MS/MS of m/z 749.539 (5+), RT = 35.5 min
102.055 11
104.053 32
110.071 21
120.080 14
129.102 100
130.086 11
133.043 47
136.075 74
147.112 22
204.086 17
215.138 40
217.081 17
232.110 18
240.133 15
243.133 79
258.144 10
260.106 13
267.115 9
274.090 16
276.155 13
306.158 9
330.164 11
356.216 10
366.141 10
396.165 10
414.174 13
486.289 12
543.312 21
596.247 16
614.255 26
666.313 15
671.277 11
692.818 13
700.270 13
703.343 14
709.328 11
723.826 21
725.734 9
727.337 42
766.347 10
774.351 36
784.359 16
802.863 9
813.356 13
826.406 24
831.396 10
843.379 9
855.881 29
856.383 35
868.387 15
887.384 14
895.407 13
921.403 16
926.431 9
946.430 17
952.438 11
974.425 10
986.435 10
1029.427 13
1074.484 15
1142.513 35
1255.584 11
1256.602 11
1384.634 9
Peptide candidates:
1. EFHEAIVC(+57.02)VGMDK(+57.02)SEIMYTDEKQDQC(+57.02)GPLEK, 0.30
2. EFHEAIVC(+57.02)VGM(+57.02)DKSEIMYTDEKQDQC(+57.02)GPLEK, 0.15
3. EFHEAIVC(+57.02)VGMD(+57.02)KSEIMYTDEKQDQC(+57.02)GPLEK, 0.15
4. EFHEAIVC(+57.02)VGMDKSE(+57.02)IMYTDEKQDQC(+57.02)GPLEK, 0.15
The doubt is over which residue is modified.
Annotated peaks, taking the likeliest candidate:
102.055 11 a1
104.053 32 M immonium
110.071 21 H immonium
120.080 14 F immonium
129.102 100 y1-H2O
130.086 11 y1-NH3
133.043 47 C(cam) immonium
136.075 74 Y immonium
147.112 22 y1
204.086 17 none
215.138 40 internal-EI-CO
217.081 17 internal-SE
232.110 18 internal-VC(+57.02)-CO
240.133 15 none
243.133 79 internal-EI
258.144 10 y2-H2O
260.106 13 internal-VC(+57.02)
267.115 9 none
274.090 16 none
276.155 13 y2
306.158 9 none
330.164 11 internal-SEI
356.216 10 none
366.141 10 none
396.165 10 b3-H2O
414.174 13 b3
486.289 12 y4
543.312 21 y5
596.247 16 b5-H2O
614.255 26 b5
666.313 15 y11(2+)
671.277 11 none
692.818 13 none
700.270 13 none
703.343 14 y6
709.328 11 b6-H2O
723.826 21 y12(2+)
725.734 9 none
727.337 42 b6
766.347 10 none
774.351 36 y13(2+)
784.359 16 none
802.863 9 none
813.356 13 none
826.406 24 b7
831.396 10 y7
843.379 9 none
855.881 29 y14(2+)
856.383 35 y14(2+) 13C
868.387 15 none
887.384 14 none
895.407 13 none
921.403 16 y15(2+)
926.431 9 none
946.430 17 y8
952.438 11 none
974.425 10 none
986.435 10 b8
1029.427 13 none
1074.484 15 y9
1142.513 35 none
1255.584 11 none
1256.602 11 none
1384.634 9 none

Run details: Organism of origin: Equus caballus. Recorded for this sample: material: pregnant mare serum gonadotropin product; product: company A. Proteins were proteolysed with trypsin. Which instrument? Q Exactive.